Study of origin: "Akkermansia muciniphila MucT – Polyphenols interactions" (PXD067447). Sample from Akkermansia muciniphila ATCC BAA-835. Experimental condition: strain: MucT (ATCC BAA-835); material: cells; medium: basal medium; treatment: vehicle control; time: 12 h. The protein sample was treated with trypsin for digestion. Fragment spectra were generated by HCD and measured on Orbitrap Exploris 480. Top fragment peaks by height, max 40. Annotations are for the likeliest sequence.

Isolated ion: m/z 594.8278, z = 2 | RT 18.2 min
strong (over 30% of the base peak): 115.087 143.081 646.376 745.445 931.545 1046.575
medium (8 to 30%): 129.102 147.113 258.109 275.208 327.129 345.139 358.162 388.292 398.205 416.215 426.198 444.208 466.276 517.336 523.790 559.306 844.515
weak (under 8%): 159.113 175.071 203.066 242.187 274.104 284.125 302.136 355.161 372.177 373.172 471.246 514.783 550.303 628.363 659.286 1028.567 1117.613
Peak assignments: 745.445 -> y6, 1046.575 -> y9, 143.081 -> b2, 115.087 -> a2, 931.545 -> y8, 646.376 -> y5, 844.515 -> y7, 523.790 -> y9++, 258.109 -> b3, 345.139 -> b4, 327.129 -> b4-H2O, 559.306 -> y10++, 517.336 -> y4, 275.208 -> y2, 426.198 -> b5-H2O, 129.102 -> y1-H2O, 466.276 -> y8++, 388.292 -> y3, 416.215 -> a5, 147.113 -> y1, 358.162 -> internal VEE, 444.208 -> b5, 471.246 -> internal VEEL, 284.125 -> internal DSV-H2O, 203.066 -> internal DS, 628.363 -> y5-H2O, 1028.567 -> y9-H2O, 242.187 -> internal LK, 514.783 -> y9-H2O++, 373.172 -> internal ADSV, 1117.613 -> y10, 274.104 -> internal ADS, 372.177 -> internal EEL, 550.303 -> y10-H2O++, 302.136 -> internal DSV, 175.071 -> internal DS-CO
Peptide: AADSVVEELKK, probability 99%
Formula: C51H89N13O19
Calculated monoisotopic mass: 1187.6398 Da
Precursor error: +1.1 ppm
Matched intensity: 96%
Bonds covered: 10 of 10
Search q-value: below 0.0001
Species: Akkermansia muciniphila
Order taken from the database: none